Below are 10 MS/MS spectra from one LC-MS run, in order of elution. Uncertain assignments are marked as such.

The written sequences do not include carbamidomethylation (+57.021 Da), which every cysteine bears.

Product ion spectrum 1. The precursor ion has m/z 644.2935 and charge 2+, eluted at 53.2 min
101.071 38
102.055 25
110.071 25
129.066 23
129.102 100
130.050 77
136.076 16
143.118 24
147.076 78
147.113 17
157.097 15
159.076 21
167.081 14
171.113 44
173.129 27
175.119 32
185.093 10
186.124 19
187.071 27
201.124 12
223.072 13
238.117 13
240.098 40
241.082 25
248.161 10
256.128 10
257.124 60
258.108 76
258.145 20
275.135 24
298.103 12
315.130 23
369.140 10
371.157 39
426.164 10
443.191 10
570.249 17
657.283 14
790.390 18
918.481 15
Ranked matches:
1. VASPSADAQGEQQ	fairly high, 85%
Theoretical neutral mass: 1286.5739 Da
Protein match: NADH-quinone oxidoreductase subunit J (L490_3613, A0ABR4RLY5)
Order not shown by the fragments: V1-A2, P4-E11
Annotated peaks: y1 147.076, y1-NH3 130.050, y2-NH3 258.108, y2-H2O 257.124, b2 171.113, internal PSAD 371.157, Q immonium 101.071, E immonium 102.055, y2 275.135, a2 143.118, internal DAQ 315.130, y1-H2O 129.066, b3 258.145, internal PSADAQ 570.249, internal ASP-H2O 238.117, internal ASP 256.128, y4-H2O 443.191

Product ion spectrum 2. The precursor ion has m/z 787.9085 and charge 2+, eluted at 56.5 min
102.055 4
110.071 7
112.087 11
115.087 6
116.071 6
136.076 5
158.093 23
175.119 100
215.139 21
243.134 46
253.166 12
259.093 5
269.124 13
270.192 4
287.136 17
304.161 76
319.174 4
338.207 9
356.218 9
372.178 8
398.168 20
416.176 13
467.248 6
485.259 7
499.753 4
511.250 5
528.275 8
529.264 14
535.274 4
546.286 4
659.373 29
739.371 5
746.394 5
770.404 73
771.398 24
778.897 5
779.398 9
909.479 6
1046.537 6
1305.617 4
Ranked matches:
1. LREEHGIYAVSSGR as its M+1 isotope	fairly high, 90%
Theoretical neutral mass: 1572.8009 Da
Order not shown by the fragments: L1-R2, G6-I7, V10-S11, S12-G13
Annotated peaks: y1 175.119, y1-NH3 158.093, b2-NH3 253.166, R-NH3 immonium 112.087, precursor-NH3²⁺+i 779.398, b4 528.275, H immonium 110.071, y10 1046.537, y9 909.479, precursor-NH3²⁺ 778.897, y7 739.371, Y immonium 136.076, b4-NH3 511.250, b2 270.192, b8²⁺ 499.753, E immonium 102.055, y3 319.174, b9²⁺ 535.274

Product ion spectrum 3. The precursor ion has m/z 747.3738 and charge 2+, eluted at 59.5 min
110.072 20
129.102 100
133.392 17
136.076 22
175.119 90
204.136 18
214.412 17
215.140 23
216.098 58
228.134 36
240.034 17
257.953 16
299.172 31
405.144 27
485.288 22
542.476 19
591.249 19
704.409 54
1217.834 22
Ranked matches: no reliable match

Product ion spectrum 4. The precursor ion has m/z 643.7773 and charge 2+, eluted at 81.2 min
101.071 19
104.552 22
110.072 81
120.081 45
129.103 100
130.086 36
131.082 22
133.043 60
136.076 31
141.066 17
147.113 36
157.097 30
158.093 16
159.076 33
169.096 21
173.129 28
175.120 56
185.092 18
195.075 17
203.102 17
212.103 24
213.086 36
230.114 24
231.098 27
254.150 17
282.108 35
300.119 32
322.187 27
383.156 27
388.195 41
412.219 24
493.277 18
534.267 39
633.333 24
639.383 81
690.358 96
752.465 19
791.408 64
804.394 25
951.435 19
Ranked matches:
1. TASYASEEGESR	very low, 30%
Annotated peaks: y1 175.120, Y immonium 136.076, y1-NH3 158.093

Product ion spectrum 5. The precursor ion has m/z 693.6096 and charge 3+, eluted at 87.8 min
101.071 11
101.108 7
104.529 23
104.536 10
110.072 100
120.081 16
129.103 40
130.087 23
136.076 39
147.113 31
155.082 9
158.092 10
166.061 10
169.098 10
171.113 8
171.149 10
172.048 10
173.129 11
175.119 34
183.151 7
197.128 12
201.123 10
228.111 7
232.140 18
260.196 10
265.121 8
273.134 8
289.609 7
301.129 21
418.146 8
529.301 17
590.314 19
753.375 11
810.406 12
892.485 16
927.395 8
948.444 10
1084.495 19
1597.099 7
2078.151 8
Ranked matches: not identified

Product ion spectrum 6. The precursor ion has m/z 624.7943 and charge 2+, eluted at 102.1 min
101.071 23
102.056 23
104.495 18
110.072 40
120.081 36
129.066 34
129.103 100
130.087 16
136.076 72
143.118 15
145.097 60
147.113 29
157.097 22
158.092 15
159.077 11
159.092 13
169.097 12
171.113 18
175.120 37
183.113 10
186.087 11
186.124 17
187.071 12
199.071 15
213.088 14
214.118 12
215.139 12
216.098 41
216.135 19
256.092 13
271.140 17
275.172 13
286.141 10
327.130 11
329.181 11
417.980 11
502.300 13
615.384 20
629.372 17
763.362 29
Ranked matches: no reliable match

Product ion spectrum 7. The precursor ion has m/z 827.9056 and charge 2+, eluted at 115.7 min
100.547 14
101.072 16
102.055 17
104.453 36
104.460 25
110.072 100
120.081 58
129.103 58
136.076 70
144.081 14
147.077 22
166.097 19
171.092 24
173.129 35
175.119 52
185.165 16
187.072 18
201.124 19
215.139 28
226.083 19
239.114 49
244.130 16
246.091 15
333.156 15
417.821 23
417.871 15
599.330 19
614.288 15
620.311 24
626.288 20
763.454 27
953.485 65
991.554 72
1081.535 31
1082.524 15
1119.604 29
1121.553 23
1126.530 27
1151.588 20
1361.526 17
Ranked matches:
1. SLDTSCPMGPVVVHR	medium, 80%
Annotated peaks: H immonium 110.072, y9 991.554, y1 175.119, a2 173.129, y7 763.454, y10 1151.588, b2 201.124

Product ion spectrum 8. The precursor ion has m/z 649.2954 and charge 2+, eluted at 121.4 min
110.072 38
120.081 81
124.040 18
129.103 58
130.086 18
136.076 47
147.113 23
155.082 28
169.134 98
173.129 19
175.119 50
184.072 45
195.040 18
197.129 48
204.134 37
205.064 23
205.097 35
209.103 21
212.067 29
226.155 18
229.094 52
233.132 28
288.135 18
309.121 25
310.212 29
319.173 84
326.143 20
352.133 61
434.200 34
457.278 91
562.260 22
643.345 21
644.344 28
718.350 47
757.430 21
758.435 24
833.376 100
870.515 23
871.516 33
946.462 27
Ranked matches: not identified

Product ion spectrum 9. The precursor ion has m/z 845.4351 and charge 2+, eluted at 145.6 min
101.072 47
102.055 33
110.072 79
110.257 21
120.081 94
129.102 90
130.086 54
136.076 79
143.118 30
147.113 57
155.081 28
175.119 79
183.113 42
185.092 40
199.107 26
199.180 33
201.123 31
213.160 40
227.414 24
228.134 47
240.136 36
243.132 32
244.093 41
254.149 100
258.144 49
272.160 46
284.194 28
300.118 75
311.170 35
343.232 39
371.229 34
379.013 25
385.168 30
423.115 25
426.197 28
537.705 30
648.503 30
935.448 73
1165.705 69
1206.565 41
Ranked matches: unassigned

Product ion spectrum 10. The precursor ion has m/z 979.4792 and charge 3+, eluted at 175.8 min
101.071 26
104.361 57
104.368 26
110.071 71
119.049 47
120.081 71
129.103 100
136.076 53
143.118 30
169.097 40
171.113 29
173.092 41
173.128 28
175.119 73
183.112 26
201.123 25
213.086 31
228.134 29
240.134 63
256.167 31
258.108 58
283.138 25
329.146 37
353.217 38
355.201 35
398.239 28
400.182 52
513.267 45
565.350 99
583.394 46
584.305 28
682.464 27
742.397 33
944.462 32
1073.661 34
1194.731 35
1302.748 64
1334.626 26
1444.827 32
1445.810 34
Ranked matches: not identified
A peptide near this m/z would explain some peaks: AADAALAAGTAGPLAGIPIAHK (2+), giving b3 258.108, b4 329.146, b5 400.182, b6 513.267, y5 565.350, b7 584.305, y14 1302.748, y16 1444.827

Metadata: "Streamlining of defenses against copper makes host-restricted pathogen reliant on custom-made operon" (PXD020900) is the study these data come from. The sample was taken from Bordetella bronchiseptica. French press lysis; ultracentrifugation into soluble and insoluble fractions; short SDS-PAGE stacking, one gel slice per sample, in-gel trypsin digestion; nanoLC C18 500 mm, 170 min gradient; Q Exactive HCD top-15 DDA. Recorded for this sample: material: cells; medium: Stainer-Scholte medium. Digestion: trypsin. The mass spectrometer used for acquisition was Q Exactive.